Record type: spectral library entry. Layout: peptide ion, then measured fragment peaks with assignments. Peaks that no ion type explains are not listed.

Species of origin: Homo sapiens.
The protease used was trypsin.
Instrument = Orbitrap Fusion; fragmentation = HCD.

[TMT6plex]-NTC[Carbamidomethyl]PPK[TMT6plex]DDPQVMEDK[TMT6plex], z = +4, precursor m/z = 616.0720
133.043	6	imm(C(cam))
198.123	3	internal PQ-CO
203.121	6	internal VM-CO
226.118	14	internal PQ
230.170	46	whole tag
231.115	2	internal VM
233.095	5	internal ME-CO
261.091	3	internal ME
344.212	8	b1
376.275	37	y1
427.251	2	b2-H2O
445.260	12	b2
491.302	31	y2
577.297	7	a3
578.828	13	b6(2+)
605.289	29	b3
620.345	46	y3
636.344	24	b7(2+)
667.393	4	internal PPK[TMT6plex]D
684.848	7	b8-H2O(2+)
685.367	17	internal PK[TMT6plex]DD
693.858	100	b8(2+)
742.379	5	b9(2+)
751.385	39	y4
782.424	14	internal PPK[TMT6plex]DD
806.413	32	b10(2+)
833.428	3	y5-NH3
850.455	10	y5
961.486	3	y6-NH3
Confidence in the match: near certain, 99%

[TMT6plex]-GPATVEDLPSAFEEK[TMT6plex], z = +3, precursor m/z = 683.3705
120.080	17	imm(F)
157.097	9	internal PS-CO
167.081	17	internal PS-H2O
185.091	10	internal PS
191.118	2	internal AF-CO
201.124	4	internal TV
219.113	2	internal AF
227.067	4	internal ED-H2O
229.119	3	internal VE
230.170	34	whole tag
238.118	12	internal PSA-H2O
245.077	5	internal ED
256.128	9	internal PSA
277.119	3	internal FE
287.192	5	b1
344.147	4	internal VED
376.275	30	y1
427.289	3	a3
455.280	10	b3
487.309	4	y2-H2O
505.319	28	y2
518.782	3	y7(2+)
528.337	3	a4
538.317	12	b4-H2O
556.328	35	b4
616.348	5	y3-H2O
634.359	27	y3
637.390	2	b5-H2O
655.395	18	b5
781.427	25	y4
784.442	10	b6
852.464	13	y5
899.466	100	b7
939.496	15	y6
984.552	5	a8
1012.550	16	b8
1036.547	26	y7
Confidence in the match: near certain, 99%

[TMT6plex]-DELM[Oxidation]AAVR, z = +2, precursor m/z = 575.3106
158.092	5	y1-NH3
175.119	25	y1
230.170	16	whole tag
257.159	4	y2-NH3
274.186	1	y2
317.204	4	a1
345.194	6	b1
416.259	2	y4
446.245	7	a2
474.239	8	b2
499.298	3	y5-CH4SO
543.311	100	precursor-CH4SO(2+)
559.328	6	a3
587.324	9	b3
612.386	4	y6-CH4SO
670.360	8	b4-CH4SO
734.363	3	b4
805.400	4	b5
812.437	13	b6-CH4SO
876.447	2	b6
Confidence in the match: near certain, 99%

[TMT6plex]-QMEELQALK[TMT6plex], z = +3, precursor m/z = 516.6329
200.102	3	internal QA
230.169	46	whole tag
242.150	4	internal LQ
261.090	2	internal ME
330.231	4	a1
336.221	3	y4-NH3(2+)
358.227	29	b1
376.274	67	y1
461.278	3	a2
489.268	24	b2
489.358	51	y2
543.373	3	y3-NH3
560.395	54	y3
590.313	9	a3
618.310	43	b3
670.439	2	y4-H2O
671.429	17	y4-NH3
688.454	13	y4
719.356	25	a4
729.342	3	b4-H2O
747.353	100	b4
860.433	16	b5
988.503	3	b6
Confidence in the match: near certain, 99%

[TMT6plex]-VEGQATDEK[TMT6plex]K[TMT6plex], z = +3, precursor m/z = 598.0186
230.170	100	whole tag
301.242	19	a1
329.239	22	b1
358.267	4	y1-H2O
367.269	9	y2(2+)
376.276	15	y1
430.283	4	a2
431.791	37	y3(2+)
458.279	21	b2
487.303	3	a3
489.305	5	y4(2+)
575.343	9	y6(2+)
592.012	4	precursor-H2O(3+)
615.365	6	a4
643.359	14	b4
667.883	16	y8(2+)
708.894	3	b9(2+)
714.391	5	b5
723.397	3	y9-H2O(2+)
723.894	6	y9-NH3(2+)
732.405	18	y9(2+)
862.572	4	y3
930.474	19	b7
977.590	6	y4
1059.508	4	b8
1078.658	5	y5
1149.691	5	y6
Confidence in the match: near certain, 99%